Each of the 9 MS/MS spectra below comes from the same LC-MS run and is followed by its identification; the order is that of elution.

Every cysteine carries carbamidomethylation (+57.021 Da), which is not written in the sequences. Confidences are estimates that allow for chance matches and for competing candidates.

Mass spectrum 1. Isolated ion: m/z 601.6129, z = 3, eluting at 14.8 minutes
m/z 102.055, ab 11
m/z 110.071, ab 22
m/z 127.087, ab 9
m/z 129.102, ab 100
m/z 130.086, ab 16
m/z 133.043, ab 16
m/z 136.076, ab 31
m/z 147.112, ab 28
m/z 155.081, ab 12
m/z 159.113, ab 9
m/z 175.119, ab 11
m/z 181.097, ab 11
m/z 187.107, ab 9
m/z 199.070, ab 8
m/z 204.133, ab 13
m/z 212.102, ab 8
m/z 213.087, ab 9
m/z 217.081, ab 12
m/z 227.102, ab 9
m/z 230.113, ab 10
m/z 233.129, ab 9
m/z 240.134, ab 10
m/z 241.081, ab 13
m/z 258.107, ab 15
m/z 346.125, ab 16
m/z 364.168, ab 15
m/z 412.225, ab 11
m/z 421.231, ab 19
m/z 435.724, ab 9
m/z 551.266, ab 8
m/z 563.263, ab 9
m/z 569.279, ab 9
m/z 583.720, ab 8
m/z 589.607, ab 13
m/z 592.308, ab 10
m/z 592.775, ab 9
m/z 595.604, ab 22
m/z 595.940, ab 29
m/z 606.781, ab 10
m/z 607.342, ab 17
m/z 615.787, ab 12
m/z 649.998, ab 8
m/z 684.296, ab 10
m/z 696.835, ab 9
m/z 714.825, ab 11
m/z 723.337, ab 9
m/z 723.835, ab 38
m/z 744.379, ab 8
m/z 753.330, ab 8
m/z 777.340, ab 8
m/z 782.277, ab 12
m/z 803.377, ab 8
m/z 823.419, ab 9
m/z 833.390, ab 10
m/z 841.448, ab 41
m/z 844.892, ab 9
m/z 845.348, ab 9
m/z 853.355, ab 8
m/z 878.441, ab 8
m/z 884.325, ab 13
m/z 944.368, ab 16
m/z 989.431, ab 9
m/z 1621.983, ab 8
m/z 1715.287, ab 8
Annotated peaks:
- y(1) +K, 147.112
- y(6), 607.342
- y(8) +PH, 841.448
- y(8)(2+), 421.231
- y(10)(2+) +ME, 551.266
- y(11)(2+) +E, 615.787
- y(13)(2+) +SE, 723.835
- b(2) +QE, 258.107
- y(1)-H2O, 129.102
- y(1)-NH3, 130.086
- y(8)-H2O(2+), 412.225
- y(11)-H2O(2+), 606.781
- y(13)-H2O(2+), 714.825
- b(2)-NH3, 241.081
- b(6)-H2O, 684.296
- b(8)-H2O, 944.368
- a(2), 230.113
- parent-H2O(3+), 595.604
- parent-NH3(3+), 595.940
- internal-SEE, 346.125
- imm E, 102.055
- imm H, 110.071
Match: QEVSEEMEPHGKTSSK
Match confidence: 90%

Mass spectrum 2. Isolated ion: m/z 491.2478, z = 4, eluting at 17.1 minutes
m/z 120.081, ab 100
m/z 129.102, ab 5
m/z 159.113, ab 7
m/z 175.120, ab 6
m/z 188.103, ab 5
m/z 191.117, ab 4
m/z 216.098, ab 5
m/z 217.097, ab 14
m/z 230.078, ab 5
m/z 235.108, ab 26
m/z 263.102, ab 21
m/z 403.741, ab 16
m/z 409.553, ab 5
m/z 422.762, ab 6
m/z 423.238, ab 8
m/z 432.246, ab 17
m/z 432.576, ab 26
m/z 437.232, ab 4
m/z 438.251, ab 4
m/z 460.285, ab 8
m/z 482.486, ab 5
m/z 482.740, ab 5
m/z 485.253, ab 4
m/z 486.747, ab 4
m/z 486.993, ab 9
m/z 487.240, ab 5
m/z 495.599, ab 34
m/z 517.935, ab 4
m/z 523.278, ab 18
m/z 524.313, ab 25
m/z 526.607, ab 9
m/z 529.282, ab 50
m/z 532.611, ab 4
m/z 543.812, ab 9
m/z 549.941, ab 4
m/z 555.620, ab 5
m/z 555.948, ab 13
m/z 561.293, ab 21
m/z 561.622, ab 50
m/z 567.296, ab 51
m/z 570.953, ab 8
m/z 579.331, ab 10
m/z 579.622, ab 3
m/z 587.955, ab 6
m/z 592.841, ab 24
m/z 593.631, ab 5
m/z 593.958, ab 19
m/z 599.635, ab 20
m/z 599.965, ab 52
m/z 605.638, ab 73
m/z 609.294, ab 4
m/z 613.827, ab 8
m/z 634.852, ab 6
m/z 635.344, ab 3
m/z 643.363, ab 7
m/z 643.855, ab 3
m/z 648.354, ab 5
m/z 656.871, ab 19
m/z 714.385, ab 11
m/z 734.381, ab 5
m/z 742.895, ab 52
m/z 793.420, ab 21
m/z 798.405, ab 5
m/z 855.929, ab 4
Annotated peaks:
- y(1) +R, 175.120
- y(6)(2+), 403.741
- y(7)(2+) +I, 460.285
- y(8)(2+) +Q, 524.313
- y(9)(2+) +H, 592.841
- y(10)(2+) +Q, 656.871
- y(10)(3+), 438.251
- y(11)(2+) +D, 714.385
- y(12)(2+) +G, 742.895
- y(12)(3+), 495.599
- y(13)(2+) +T, 793.420
- y(13)(3+), 529.282
- y(14)(3+) +N, 567.296
- y(15)(3+) +D, 605.638
- b(2) +FD, 263.102
- y(10)-NH3(2+), 648.354
- y(12)-NH3(2+), 734.381
- a(2), 235.108
- parent-H2O(4+), 486.747
- parent-NH3(4+), 486.993
- internal-NT-CO, 188.103
- internal-NT, 216.098
- internal-DN, 230.078
- imm F, 120.081
- parent-NH3(4+) iso1, 487.240
Match: FDNTGDQHQIPQRHLR
Match confidence: 99%

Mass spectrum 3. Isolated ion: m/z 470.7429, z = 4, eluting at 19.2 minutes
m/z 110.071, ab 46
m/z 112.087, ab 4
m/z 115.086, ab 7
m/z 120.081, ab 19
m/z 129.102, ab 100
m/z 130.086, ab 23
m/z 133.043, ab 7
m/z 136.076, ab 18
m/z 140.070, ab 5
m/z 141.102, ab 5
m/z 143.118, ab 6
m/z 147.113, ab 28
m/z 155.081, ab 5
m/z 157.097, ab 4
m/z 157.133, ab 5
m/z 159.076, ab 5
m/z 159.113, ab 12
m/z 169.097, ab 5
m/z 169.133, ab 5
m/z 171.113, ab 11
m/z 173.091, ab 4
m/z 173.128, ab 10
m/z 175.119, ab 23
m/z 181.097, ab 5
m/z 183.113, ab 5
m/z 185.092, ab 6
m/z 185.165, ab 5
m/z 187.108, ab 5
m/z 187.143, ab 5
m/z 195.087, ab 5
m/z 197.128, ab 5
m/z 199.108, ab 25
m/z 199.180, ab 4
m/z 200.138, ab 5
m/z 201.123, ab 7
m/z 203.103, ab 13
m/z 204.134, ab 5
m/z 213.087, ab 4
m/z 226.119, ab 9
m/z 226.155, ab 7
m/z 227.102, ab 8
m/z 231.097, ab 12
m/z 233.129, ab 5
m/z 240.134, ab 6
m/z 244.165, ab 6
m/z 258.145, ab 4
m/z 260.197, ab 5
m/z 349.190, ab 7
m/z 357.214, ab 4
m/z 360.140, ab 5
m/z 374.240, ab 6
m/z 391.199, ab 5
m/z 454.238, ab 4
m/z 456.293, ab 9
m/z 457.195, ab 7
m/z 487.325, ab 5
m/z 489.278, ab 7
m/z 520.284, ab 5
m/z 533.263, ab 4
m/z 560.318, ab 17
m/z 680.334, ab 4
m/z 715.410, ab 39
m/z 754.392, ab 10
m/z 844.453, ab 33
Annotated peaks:
- y(1) +K, 147.113
- y(2) +L, 260.197
- y(3) +N, 374.240
- y(4) +I, 487.325
- y(4)(2+), 244.165
- b(2) +PT, 199.108
- b(4) +EE, 457.195
- y(1)-H2O, 129.102
- y(1)-NH3, 130.086
- y(3)-NH3, 357.214
- b(2)-H2O, 181.097
- a(2), 171.113
- internal-TEE, 360.140
- imm H, 110.071
Match: PTEEVKTENNNHINLK
Match confidence: 90%

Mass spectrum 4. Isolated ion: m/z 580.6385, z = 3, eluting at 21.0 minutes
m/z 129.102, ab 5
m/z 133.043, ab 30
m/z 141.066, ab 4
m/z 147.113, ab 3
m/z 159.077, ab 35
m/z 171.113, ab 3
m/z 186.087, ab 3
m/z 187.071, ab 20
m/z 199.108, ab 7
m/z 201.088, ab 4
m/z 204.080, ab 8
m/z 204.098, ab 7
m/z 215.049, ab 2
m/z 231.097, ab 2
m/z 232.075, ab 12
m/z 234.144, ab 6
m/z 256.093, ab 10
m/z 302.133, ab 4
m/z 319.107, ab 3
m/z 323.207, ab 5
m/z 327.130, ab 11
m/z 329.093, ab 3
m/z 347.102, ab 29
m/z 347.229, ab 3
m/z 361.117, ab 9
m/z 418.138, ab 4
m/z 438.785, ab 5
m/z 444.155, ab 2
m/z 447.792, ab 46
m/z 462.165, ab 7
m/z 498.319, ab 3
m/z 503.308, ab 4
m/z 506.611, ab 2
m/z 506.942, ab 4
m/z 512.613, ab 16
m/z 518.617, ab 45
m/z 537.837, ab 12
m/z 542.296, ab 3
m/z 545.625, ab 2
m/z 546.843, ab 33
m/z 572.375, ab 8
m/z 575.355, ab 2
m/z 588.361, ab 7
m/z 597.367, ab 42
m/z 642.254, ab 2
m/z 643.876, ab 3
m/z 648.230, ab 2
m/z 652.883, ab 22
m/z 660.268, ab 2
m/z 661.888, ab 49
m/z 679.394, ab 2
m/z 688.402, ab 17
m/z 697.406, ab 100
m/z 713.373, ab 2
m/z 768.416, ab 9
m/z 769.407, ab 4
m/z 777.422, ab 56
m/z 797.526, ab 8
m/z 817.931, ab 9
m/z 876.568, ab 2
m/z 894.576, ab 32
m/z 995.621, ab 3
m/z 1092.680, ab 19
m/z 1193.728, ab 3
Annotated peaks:
- y(1) +K, 147.113
- y(2) +S, 234.144
- y(3) +L, 347.229
- y(5) +PK, 572.375
- y(7) +PK, 797.526
- y(8) +P, 894.576
- y(8)(2+), 447.792
- y(9) +T, 995.621
- y(9)(2+), 498.319
- y(10) +P, 1092.680
- y(10)(2+), 546.843
- y(11) +T, 1193.728
- y(11)(2+), 597.367
- y(12)(2+) +E, 661.888
- y(13)(2+) +A, 697.406
- y(14)(2+) +C, 777.422
- y(14)(3+), 518.617
- y(15)(3+) +A, 542.296
- b(2) +DA, 187.071
- b(3) +C, 347.102
- b(4) +A, 418.138
- b(6) +ET, 648.230
- y(1)-H2O, 129.102
- y(8)-H2O, 876.568
- y(8)-H2O(2+), 438.785
- y(10)-H2O(2+), 537.837
- y(11)-H2O(2+), 588.361
- y(12)-H2O(2+), 652.883
- y(13)-H2O(2+), 688.402
- y(14)-H2O(2+), 768.416
- b(3)-H2O, 329.093
- a(2), 159.077
- a(3), 319.107
- internal-TP-CO, 171.113
- internal-TP, 199.108
- internal-AE, 201.088
- internal-AC-CO, 204.080
- internal-ET, 231.097
- internal-AC, 232.075
- internal-AET, 302.133
- internal-PPK, 323.207
- internal-CAE, 361.117
- internal-CAET, 462.165
- imm C(cam), 133.043
Match: DACAETPTPPKPKLSK
Match confidence: 99%

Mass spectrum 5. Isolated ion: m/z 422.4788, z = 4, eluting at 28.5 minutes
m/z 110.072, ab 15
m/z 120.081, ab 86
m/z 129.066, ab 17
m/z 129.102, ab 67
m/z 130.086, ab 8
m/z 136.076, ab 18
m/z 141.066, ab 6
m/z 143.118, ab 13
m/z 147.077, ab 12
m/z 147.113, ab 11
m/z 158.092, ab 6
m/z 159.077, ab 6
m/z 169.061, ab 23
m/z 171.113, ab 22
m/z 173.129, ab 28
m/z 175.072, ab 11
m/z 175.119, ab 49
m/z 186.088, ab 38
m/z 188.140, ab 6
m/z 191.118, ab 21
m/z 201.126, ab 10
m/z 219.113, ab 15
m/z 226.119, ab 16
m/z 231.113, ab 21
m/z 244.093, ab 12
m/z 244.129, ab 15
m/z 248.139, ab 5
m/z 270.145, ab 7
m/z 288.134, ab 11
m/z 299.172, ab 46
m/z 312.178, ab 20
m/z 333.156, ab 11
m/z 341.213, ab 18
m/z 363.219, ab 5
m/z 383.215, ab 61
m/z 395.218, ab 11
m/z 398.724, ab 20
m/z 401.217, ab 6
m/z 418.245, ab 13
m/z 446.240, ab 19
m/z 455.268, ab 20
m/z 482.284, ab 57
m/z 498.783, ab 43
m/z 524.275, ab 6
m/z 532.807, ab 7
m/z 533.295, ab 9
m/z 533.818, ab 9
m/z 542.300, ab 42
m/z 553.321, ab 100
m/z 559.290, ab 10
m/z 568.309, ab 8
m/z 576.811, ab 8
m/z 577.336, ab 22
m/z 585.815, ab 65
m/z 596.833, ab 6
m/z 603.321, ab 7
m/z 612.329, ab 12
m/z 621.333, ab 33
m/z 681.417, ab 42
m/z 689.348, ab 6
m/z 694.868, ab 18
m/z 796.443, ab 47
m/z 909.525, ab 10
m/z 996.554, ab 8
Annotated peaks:
- y(1) +R, 175.119
- y(2) +H, 312.178
- y(3) +A, 383.215
- y(4) +V, 482.284
- y(5) +A, 553.321
- y(6) +K, 681.417
- y(6)(2+), 341.213
- y(7) +D, 796.443
- y(7)(2+), 398.724
- y(8) +L, 909.525
- y(8)(2+), 455.268
- y(9) +S, 996.554
- y(9)(2+), 498.783
- y(10)(2+) +S, 542.300
- y(11)(2+) +S, 585.815
- y(12)(2+) +A, 621.333
- y(13)(2+) +F, 694.868
- b(2) +LG, 171.113
- b(3) +Q, 299.172
- b(4) +F, 446.240
- y(1)-NH3, 158.092
- y(10)-H2O(2+), 533.295
- y(11)-H2O(2+), 576.811
- y(12)-H2O(2+), 612.329
- a(2), 143.118
- a(4), 418.245
- internal-AS-H2O, 141.066
- internal-SS-CO, 147.077
- internal-AS, 159.077
- internal-SS, 175.072
- internal-GQ, 186.088
- internal-FA-CO, 191.118
- internal-FA, 219.113
- internal-DK, 244.129
- internal-GQF, 333.156
- imm H, 110.072
- imm F, 120.081
Match: LGQFASSSLDKAVAHR
Match confidence: 99%

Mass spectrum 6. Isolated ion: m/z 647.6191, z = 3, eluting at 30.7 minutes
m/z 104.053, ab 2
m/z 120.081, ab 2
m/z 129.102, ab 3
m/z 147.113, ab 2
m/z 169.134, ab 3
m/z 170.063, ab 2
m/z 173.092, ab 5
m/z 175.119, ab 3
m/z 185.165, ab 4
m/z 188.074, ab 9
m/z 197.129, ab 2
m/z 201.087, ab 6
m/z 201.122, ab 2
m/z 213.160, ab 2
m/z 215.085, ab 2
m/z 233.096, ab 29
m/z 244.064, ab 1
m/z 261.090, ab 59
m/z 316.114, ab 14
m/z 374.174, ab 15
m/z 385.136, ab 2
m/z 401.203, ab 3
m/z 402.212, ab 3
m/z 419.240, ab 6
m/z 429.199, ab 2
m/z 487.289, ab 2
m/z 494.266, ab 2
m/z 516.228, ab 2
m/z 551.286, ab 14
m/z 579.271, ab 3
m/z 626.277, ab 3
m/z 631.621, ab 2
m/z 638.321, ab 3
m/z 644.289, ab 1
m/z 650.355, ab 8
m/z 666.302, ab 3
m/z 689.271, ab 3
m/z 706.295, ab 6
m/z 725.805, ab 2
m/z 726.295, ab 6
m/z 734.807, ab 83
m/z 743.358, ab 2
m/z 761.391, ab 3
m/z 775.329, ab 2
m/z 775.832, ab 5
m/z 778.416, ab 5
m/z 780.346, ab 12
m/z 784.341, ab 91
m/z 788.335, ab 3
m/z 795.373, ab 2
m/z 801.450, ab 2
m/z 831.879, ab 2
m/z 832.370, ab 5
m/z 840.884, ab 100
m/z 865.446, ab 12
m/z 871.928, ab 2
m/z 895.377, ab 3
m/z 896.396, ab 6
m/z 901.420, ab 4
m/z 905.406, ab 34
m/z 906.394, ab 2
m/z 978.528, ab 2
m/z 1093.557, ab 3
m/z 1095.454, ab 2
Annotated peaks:
- y(1) +R, 175.119
- y(3) +PF, 419.240
- y(4) +C, 579.271
- y(5) +S, 666.302
- y(6) +N, 780.346
- y(7) +D, 895.377
- y(9) +AE, 1095.454
- y(10)(2+) +R, 626.277
- y(11)(2+) +C, 706.295
- y(12)(2+) +G, 734.807
- y(13)(2+) +V, 784.341
- y(14)(2+) +I, 840.884
- y(15)(2+) +E, 905.406
- b(2) +ME, 261.090
- b(3) +I, 374.174
- y(3)-NH3, 402.212
- y(12)-H2O(2+), 725.805
- y(12)-NH3(2+), 726.295
- y(13)-H2O(2+), 775.329
- y(13)-NH3(2+), 775.832
- y(14)-H2O(2+), 831.879
- y(14)-NH3(2+), 832.370
- y(15)-H2O(2+), 896.396
- a(2), 233.096
- internal-AE-CO, 173.092
- internal-IV-CO, 185.165
- internal-AE, 201.087
- internal-IV, 213.160
- internal-AED, 316.114
- imm M, 104.053
- imm F, 120.081
Match: MEIVGCRAEDNSCPFR
Match confidence: 99%

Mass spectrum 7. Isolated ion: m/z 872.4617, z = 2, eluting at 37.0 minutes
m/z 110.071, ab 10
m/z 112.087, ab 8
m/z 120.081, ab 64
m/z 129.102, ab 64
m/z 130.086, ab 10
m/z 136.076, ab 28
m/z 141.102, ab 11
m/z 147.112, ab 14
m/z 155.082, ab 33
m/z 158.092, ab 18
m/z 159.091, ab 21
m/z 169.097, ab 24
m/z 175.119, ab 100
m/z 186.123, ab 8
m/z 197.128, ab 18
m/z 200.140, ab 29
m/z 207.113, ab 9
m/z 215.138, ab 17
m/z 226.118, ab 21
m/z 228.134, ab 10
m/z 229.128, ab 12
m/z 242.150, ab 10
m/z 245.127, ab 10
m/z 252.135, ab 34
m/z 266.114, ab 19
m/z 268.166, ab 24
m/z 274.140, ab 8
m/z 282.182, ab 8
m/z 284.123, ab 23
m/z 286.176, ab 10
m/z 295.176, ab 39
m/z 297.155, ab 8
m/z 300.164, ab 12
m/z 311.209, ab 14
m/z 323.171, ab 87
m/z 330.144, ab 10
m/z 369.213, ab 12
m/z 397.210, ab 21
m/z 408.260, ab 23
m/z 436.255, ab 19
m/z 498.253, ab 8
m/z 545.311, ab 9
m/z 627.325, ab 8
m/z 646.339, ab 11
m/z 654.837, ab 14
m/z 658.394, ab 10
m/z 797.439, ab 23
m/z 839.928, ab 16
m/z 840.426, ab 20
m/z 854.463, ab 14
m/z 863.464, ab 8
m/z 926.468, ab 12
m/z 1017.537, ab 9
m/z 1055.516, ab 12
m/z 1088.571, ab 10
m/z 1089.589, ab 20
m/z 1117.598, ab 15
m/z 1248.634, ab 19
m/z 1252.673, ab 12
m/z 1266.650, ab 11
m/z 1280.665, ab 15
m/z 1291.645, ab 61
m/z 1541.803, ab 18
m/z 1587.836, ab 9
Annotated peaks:
- y(1) +R, 175.119
- y(5), 627.325
- y(7) +GL, 797.439
- y(8) +E, 926.468
- y(9) +E, 1055.516
- y(11)(2+) +PR, 654.837
- b(2) +PG, 155.082
- b(3) +P, 252.135
- b(4) +A, 323.171
- b(5) +I, 436.255
- b(11), 1117.598
- b(12) +Y, 1280.665
- y(1)-NH3, 158.092
- y(2)-NH3, 229.128
- y(3)-NH3, 300.164
- y(11)-NH3, 1291.645
- a(4), 295.176
- a(5), 408.260
- a(12), 1252.673
- parent-H2O(2+), 863.464
- internal-PA-CO, 141.102
- internal-PA, 169.097
- internal-GPA, 226.118
- internal-PAI, 282.182
- imm R-NH3, 112.087
- imm F, 120.081
- imm Y, 136.076
Match: PGPAIPREEGLYFAAR
Match confidence: 99%

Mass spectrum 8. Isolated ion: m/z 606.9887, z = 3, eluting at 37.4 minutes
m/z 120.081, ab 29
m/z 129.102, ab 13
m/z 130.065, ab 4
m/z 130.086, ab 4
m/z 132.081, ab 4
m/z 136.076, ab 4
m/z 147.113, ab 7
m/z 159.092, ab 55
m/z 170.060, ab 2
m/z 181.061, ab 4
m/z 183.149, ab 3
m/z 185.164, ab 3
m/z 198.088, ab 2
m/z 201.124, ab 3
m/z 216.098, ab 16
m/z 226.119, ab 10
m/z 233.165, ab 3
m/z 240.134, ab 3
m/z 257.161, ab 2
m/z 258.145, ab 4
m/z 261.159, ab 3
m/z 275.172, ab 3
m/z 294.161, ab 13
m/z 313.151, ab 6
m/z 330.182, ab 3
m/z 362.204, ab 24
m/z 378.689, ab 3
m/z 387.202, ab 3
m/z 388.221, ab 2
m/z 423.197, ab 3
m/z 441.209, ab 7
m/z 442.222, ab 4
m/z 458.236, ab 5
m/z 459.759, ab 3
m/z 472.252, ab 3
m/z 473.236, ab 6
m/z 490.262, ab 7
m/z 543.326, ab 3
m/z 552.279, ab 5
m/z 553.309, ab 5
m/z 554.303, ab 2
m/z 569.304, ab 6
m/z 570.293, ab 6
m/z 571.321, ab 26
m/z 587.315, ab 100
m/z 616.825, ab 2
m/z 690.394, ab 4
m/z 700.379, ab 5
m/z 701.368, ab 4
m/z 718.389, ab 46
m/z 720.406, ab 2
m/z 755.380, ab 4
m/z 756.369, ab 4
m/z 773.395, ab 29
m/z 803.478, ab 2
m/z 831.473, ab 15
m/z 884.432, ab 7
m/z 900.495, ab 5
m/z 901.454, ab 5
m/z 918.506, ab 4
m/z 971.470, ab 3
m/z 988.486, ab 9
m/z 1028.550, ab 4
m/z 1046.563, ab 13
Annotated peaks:
- y(1) +K, 147.113
- y(2) +Q, 275.172
- y(3) +S, 362.204
- y(4) +Q, 490.262
- y(5) +P, 587.315
- y(5)(2+), 294.161
- y(6) +W, 773.395
- y(6)(2+), 387.202
- y(7) +Q, 901.454
- y(8) +S, 988.486
- b(5), 458.236
- b(6) +L, 571.321
- b(7) +F, 718.389
- b(8) +L, 831.473
- b(9) +S, 918.506
- b(9)(2+), 459.759
- b(10) +Q, 1046.563
- b(11)(2+) +W, 616.825
- y(1)-H2O, 129.102
- y(1)-NH3, 130.086
- y(2)-H2O, 257.161
- y(2)-NH3, 258.145
- y(4)-H2O, 472.252
- y(4)-NH3, 473.236
- y(5)-H2O, 569.304
- y(5)-NH3, 570.293
- y(6)-H2O, 755.380
- y(6)-NH3, 756.369
- y(6)-NH3(2+), 378.689
- y(7)-NH3, 884.432
- y(7)-H2O(2+), 442.222
- b(5)-NH3, 441.209
- b(6)-H2O, 553.309
- b(7)-H2O, 700.379
- b(7)-NH3, 701.368
- b(9)-H2O, 900.495
- b(10)-H2O, 1028.550
- a(6), 543.326
- a(7), 690.394
- a(8), 803.478
- internal-SQ-H2O, 198.088
- internal-SL, 201.124
- internal-SQ, 216.098
- internal-PQ, 226.119
- internal-LF-CO, 233.165
- internal-LF, 261.159
- internal-PQS, 313.151
- imm F, 120.081
- imm W, 159.092
Match: KGQGSLFLSQWPQSQK
Match confidence: 99%

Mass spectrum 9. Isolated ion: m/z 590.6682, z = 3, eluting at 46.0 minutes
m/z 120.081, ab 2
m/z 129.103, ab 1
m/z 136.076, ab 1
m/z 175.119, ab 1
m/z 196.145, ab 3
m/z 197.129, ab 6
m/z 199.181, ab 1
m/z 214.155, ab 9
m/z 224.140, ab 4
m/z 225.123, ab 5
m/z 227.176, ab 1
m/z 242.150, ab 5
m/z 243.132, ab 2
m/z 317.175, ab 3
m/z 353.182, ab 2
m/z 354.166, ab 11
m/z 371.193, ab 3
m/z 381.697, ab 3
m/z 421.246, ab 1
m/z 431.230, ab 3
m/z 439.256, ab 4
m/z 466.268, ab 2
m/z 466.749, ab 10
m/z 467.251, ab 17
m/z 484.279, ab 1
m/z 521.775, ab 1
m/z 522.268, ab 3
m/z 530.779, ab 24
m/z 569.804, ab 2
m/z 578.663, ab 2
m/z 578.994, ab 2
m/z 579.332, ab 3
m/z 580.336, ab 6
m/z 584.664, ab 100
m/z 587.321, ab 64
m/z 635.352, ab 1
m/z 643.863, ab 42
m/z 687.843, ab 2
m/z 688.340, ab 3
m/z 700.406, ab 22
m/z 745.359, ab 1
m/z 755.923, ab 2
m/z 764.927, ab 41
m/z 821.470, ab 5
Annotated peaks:
- y(1) +R, 175.119
- y(6)(2+), 317.175
- y(7)(2+) +E, 381.697
- y(8)(2+) +V, 431.230
- y(9)(2+) +A, 466.749
- y(10)(2+) +Q, 530.779
- y(11)(2+) +L, 587.321
- y(12)(2+) +L, 643.863
- y(13)(2+) +L, 700.406
- y(14)(2+) +E, 764.927
- y(15)(2+) +L, 821.470
- b(2) +QL, 242.150
- b(3) +E, 371.193
- b(4) +L, 484.279
- y(7)-NH3, 745.359
- y(10)-H2O(2+), 521.775
- y(10)-NH3(2+), 522.268
- y(12)-NH3(2+), 635.352
- y(14)-H2O(2+), 755.923
- b(2)-H2O, 224.140
- b(2)-NH3, 225.123
- b(3)-H2O, 353.182
- b(3)-NH3, 354.166
- b(4)-H2O, 466.268
- b(4)-NH3, 467.251
- b(5)-NH3, 580.336
- a(2), 214.155
- parent-H2O(3+), 584.664
- internal-LL-CO, 199.181
- internal-LL, 227.176
- internal-LE, 243.132
Match: QLELLLQAVESRGGTR
Match confidence: 99%

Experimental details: Recorded for this sample: run type: standard. Fragmentation = HCD. Material: synthetic peptides.